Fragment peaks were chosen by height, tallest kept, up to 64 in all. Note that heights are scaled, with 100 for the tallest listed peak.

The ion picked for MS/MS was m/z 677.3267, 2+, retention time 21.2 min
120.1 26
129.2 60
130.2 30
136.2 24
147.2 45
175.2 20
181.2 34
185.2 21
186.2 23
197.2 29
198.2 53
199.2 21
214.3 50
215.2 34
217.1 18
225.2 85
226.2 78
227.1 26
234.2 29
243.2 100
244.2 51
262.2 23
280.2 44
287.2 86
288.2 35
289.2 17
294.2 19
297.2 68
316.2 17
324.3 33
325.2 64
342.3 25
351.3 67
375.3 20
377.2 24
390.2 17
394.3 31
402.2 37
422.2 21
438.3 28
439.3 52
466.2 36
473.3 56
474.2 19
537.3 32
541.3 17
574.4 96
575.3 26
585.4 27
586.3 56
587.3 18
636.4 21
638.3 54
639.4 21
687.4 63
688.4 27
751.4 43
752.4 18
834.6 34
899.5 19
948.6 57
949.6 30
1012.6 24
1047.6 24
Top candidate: QNVNFLTADGM(ox)K (99%)
PTMs: oxidation on M11
Calculated mass: 1352.6395 Da
Precursor mass error: -0.4 ppm
Protein match: Endoplasmic reticulum resident protein 44 isoform X1 (552191, A0A7M7RAP6)
Position in protein: 314-325
Taxon: Apis mellifera
Precursor neutral mass: 1352.639 Da
Peak labels:
120.1 26 immonium F
129.2 60 y1-H2O+
130.2 30 ?
136.2 24 ?
147.2 45 y1+
175.2 20 ?
181.2 34 ?
185.2 21 ?
186.2 23 ?
197.2 29 ?
198.2 53 ?
199.2 21 ?
214.3 50 ?
215.2 34 ?
217.1 18 ?
225.2 85 b2-H2O+
226.2 78 ?
227.1 26 ?
234.2 29 ?
243.2 100 b2+
244.2 51 ?
262.2 23 ?
280.2 44 ?
287.2 86 ?
288.2 35 ?
289.2 17 ?
294.2 19 y2+
297.2 68 ?
316.2 17 ?
324.3 33 b3-H2O+
325.2 64 b3-NH3+
342.3 25 b3+
351.3 67 y3+
375.3 20 ?
377.2 24 ?
390.2 17 ?
394.3 31 ?
402.2 37 ?
422.2 21 ?
438.3 28 b4-H2O+
439.3 52 b4-NH3+
466.2 36 y4+
473.3 56 ?
474.2 19 ?
537.3 32 y5+
541.3 17 ?
574.4 96 ?
575.3 26 ?
585.4 27 b5-H2O+
586.3 56 b5-NH3+
587.3 18 b5-NH3+ iso1
636.4 21 ?
638.3 54 y6+
639.4 21 y6+ iso1
687.4 63 ?
688.4 27 ?
751.4 43 y7+
752.4 18 y7+ iso1
834.6 34 ?
899.5 19 ?
948.6 57 ?
949.6 30 ?
1012.6 24 y9+
1047.6 24 ?

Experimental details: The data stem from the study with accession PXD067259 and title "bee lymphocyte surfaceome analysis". organism=Apis mellifera. The study maps the cell surface proteome (surfaceome) of honey bee hemocytes to catalogue proteins that mediate immune cell interactions. Hemocytes were shaved with trypsin to release surface peptides, which were analysed by shotgun proteomics alongside transcriptomics. Recorded for this sample: material: hemocytes; extract: cell-surface tryptic shaving peptides. Proteins were digested with trypsin. The measurements used Orbitrap Exploris 240 as the mass spectrometer and HCD for fragmentation. MS2 resolution: low (0.5 m/z tolerance).